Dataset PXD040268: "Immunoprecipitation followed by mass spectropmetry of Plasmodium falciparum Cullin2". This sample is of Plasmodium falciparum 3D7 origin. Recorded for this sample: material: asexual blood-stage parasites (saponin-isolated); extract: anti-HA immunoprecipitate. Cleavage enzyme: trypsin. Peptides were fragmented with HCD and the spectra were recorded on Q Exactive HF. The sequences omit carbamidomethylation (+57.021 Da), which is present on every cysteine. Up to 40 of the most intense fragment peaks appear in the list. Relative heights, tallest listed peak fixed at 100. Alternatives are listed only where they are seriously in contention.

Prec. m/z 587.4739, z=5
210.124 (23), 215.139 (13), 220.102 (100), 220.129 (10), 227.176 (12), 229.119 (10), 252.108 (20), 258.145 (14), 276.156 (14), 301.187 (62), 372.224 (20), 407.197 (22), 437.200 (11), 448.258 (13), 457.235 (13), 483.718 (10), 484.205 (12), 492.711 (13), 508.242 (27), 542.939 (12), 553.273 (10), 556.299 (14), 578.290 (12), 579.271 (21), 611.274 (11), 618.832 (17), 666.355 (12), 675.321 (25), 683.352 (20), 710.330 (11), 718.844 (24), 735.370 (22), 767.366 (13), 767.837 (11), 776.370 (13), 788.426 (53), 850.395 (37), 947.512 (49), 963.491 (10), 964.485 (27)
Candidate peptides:
#1 NHKEEMSQLTGQNSGDVNVEINVAPGK with a calcium ion in place of two protons (+37.947 Da); the site is not settled, probability 0.40
Peak identities: 301.19 y3, 964.49 y9, 675.32 y13^2+, 718.84 y14^2+, 252.11 b2, 372.22 y4, 492.71 b8^2+, 484.21 b8-17^2+, 710.33 y14-17^2+, 483.72 b8-18^2+